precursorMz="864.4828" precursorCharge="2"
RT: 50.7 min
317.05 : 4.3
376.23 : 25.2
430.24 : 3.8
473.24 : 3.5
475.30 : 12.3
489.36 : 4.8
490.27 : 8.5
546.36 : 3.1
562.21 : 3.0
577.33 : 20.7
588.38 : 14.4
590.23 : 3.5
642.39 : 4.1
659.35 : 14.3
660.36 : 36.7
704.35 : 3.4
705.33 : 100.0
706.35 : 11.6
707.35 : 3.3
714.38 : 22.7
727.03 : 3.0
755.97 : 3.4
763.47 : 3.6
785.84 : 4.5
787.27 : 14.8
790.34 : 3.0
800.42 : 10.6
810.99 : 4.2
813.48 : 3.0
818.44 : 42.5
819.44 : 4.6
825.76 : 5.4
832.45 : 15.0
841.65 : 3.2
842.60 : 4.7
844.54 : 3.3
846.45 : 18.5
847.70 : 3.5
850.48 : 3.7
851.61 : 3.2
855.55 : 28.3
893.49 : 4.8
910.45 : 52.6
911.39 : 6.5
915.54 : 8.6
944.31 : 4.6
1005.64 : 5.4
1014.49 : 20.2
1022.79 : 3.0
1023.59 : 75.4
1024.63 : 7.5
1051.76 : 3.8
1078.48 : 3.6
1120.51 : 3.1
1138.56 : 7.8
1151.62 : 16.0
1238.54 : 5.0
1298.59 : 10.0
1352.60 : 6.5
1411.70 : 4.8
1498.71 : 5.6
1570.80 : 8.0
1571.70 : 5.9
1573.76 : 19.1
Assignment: (tmt)-SIC(cam)DLPVHSNK(tmt) (99%)
Chemical formula: C69[13C]8H128N18[15N]2O22S | Precursor error: +4.0 ppm | Cleavages seen: 10 of 10 | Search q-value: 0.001 | Organism: Homo sapiens
Fragment assignments: b1+ 317.05, y1+ 376.23, b2+ 430.24, y2-NH3+ 473.24, y2+ 490.27, a3+ 562.21, y3+ 577.33, b3+ 590.23, b4+ 705.33, b4+ isotope 706.35, y4+ 714.38, b5-H2O+ 800.42, y5+ 813.48, b5+ 818.44, b5+ isotope 819.44, parent-H2O++ 855.55, y6-NH3+ 893.49, y6+ 910.45, y6+ isotope 911.39, b6+ 915.54, y7-H2O+ 1005.64, b7+ 1014.49, y7+ 1023.59, y7+ isotope 1024.63, y8-H2O+ 1120.51, y8+ 1138.56, b8+ 1151.62, b9+ 1238.54, y9+ 1298.59, b10+ 1352.60, y10+ 1411.70

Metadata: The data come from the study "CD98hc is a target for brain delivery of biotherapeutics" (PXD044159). Species of origin: Homo sapiens. The study engineers an Fc-based transport vehicle binding CD98hc (SLC3A2) to carry antibodies across the blood-brain barrier, and characterises its kinetics and biodistribution in knock-in mice and cynomolgus monkeys. These runs are TMT-multiplexed proteomics of isolated brain vessels (capillaries), likely used to profile membrane transporter targets such as CD98hc at the blood-brain barrier. The runs are two TMT sets, each split into 8 high-pH fractions. Digested with trypsin. The instrument in this experiment was Orbitrap Fusion; ions were fragmented by CID. The fragment scans are low resolution (about ±0.5 m/z).